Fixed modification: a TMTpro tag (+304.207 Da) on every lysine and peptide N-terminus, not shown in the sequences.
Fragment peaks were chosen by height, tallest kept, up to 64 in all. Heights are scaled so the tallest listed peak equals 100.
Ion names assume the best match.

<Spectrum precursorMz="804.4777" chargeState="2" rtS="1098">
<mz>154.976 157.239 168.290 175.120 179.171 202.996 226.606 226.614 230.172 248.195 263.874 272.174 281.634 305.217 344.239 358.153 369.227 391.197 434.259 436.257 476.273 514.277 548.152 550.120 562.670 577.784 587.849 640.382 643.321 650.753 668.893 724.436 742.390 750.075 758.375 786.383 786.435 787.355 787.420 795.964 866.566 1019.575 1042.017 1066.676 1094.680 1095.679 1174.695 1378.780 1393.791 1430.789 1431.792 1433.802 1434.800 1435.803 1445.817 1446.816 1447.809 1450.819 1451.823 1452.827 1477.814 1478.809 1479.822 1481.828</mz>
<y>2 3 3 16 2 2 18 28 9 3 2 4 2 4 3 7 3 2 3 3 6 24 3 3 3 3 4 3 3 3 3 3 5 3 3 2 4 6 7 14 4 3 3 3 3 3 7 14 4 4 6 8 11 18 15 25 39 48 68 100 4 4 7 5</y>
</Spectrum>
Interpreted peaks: {"y1": 175.120, "y2": 272.174, "tag ion": 305.217, "b1": 434.259, "y6": 514.277, "y9++": 587.849, "b7++": 640.382, "y7": 643.321, "b8++": 668.893, "y8": 742.390, "prec-NH3++": 795.964, "b2": 866.566, "a4": 1066.676, "b4": 1094.680, "b4 13C": 1095.679, "y9": 1174.695}
Proposed peptides:
1) EKVEGGAGPR, very high, 99%
Mods: only the fixed ones | Calculated monoisotopic mass: 1606.9288 Da | Precursor error: +7.5 ppm | Explained intensity: 16% | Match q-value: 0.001 | Species: Mus musculus | Precursor neutral mass: 1606.941 Da | Order not shown by the fragments: G5-A7

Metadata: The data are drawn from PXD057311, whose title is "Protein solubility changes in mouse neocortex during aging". Species of origin: Mus musculus. Sample details: run type: fraction series; material: neocortex; fraction: basic pH fraction 64. Proteins were cut into peptides with trypsin. Acquisition: HCD on Orbitrap Exploris 480.